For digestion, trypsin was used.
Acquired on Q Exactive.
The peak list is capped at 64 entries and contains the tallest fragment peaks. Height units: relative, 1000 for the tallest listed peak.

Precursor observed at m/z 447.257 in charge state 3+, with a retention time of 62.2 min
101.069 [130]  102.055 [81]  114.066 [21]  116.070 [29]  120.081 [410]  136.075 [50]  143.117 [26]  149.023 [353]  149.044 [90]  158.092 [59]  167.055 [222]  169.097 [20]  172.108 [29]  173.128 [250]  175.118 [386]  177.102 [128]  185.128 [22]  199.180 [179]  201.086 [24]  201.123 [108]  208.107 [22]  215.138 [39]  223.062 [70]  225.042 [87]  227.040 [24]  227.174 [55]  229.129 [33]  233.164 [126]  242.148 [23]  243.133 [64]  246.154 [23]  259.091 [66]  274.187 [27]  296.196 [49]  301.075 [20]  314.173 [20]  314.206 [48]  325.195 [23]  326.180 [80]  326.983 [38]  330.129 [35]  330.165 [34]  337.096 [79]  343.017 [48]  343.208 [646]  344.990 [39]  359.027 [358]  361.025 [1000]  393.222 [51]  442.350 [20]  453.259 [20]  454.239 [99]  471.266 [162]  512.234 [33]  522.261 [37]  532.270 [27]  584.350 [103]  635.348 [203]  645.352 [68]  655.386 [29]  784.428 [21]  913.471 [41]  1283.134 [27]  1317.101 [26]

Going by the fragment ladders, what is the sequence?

Given a precursor m/z of 447.257 and a charge of 3+, the neutral mass equals 1338.749 Da.

From the C-terminus, the y series, with water plus one proton (19.018) as its origin:
y1 175.118: +156.100 = R
y2 246.154: +71.036 = A
y3 343.208: +97.054 = P
y4 471.266: +128.058 = Q
y5 584.350: +113.084 = L/I
y6 655.386: +71.036 = A
y7 784.428: +129.042 = E
y8 913.471: +129.043 = E
Between the last y ion and the whole peptide (MH+): 426.29 = an unassigned stretch

b-ion ladder, read starting at the N-terminus, from a single proton (1.007):
b2 227.174: +226.167 = a mass that would fit L/I + L/I
b3 314.206: +87.032 = S

The complement of y 913.471 lies 113.09 from b 314.206: L/I

Combined: {226.167}SLEEALQPAR. These steps give only the mass of each gap. I and L are not distinguished.

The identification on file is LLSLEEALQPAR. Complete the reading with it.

Gap 226.167 -> LL (226.168)
Calculated mass 1338.751 Da; observed 1338.749 Da.

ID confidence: very strong
Fragment assignments:
175.12	y1 +R
246.15	y2 +A
343.21	y3 +P
172.11	y3++
471.27	y4 +Q
584.35	y5 +L
655.39	y6 +A
784.43	y7 +E
913.47	y8 +E
227.17	b2 +LL
314.21	b3 +S
158.09	y1-NH3
229.13	y2-NH3
325.20	y3-H2O
326.18	y3-NH3
453.26	y4-H2O
454.24	y4-NH3
296.20	b3-H2O
199.18	a2
330.13	internal-EEA
330.17	internal-SLE
101.07	Q immonium
102.06	E immonium